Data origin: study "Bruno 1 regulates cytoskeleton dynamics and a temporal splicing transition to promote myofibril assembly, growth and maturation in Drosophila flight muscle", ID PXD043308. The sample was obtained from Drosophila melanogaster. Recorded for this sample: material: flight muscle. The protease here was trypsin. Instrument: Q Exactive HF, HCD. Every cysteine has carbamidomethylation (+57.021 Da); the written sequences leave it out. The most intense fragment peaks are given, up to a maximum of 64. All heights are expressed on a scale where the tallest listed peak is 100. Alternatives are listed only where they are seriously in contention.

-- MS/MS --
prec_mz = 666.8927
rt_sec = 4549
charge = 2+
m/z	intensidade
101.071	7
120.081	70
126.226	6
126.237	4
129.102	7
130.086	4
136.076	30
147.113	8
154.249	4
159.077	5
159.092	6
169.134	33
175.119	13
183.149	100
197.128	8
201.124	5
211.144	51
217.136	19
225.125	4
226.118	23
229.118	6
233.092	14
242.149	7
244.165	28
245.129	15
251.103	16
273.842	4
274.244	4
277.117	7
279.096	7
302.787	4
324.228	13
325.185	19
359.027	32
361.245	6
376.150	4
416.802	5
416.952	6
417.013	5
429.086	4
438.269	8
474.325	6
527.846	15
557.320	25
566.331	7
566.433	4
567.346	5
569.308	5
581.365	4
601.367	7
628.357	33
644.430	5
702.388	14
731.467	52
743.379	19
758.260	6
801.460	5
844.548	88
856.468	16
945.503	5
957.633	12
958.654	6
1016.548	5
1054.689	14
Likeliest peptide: YDPILSAVLTLK
Match probability: 99%
PTMs: none; Chemical formula: C63H105N13O18; Precursor error: +0.6 ppm; Bond coverage: 8 of 11; Precursor neutral mass: 1331.771 Da; Residues the ladder does not order: Y1-D2, A7-V8, T10-L11
What each peak is: 147.113 -> y1 | 361.245 -> y3 | 474.325 -> y4 | 644.430 -> y6 | 731.467 -> y7 | 844.548 -> y8 | 957.633 -> y9 | 1054.689 -> y10 | 527.846 -> y10^2 | 279.096 -> b2 | 376.150 -> b3 | 129.102 -> y1-18 | 130.086 -> y1-17 | 251.103 -> a2 | 324.228 -> int(PIL) | 581.365 -> int(PILSAV) | 136.076 -> immonium Y